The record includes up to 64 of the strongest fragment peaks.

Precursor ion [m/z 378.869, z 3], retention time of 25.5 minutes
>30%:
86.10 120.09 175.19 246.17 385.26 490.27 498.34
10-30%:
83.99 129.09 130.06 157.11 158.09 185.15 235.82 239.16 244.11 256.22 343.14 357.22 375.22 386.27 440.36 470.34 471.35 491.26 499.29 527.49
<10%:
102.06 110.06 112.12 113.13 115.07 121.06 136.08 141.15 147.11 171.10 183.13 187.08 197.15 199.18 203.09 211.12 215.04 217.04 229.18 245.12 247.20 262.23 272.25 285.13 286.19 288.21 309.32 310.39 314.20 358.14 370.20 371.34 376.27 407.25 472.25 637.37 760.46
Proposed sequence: VRELFDEAR - confident
Chemical formula: C49H79N15O16
Calculated mass: 1133.5829 Da
Share of listed intensity explained: 57%
Bond coverage: 7 of 8
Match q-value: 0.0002
Taxon: Toxoplasma gondii
Measured neutral mass: 1133.585 Da
Order not fixed by the main ion series: V1-R2
Peak identities: y1 = 175.19; y2 = 246.17; y3 = 375.22; y4 = 490.27; y5 = 637.37; y7++ = 440.36; b2 = 256.22; b2++ = 129.09; b3 = 385.26; b4 = 498.34; b6 = 760.46; y1-H2O = 157.11; y2-NH3 = 229.18; b2-NH3 = 239.16; a3 or y3-H2O = 357.22; Imm-L/I = 86.10; Imm-F = 120.09; y3 iso1 = 376.27; b3 iso1 = 386.27; y4 iso1 = 491.26; b4 iso1 = 499.29

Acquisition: Sample origin: Toxoplasma gondii. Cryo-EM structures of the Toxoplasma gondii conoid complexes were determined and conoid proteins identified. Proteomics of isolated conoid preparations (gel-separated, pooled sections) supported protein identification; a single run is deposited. Digestion: trypsin. Source instrument: Orbitrap Eclipse. MS2 resolution: low (0.5 m/z tolerance).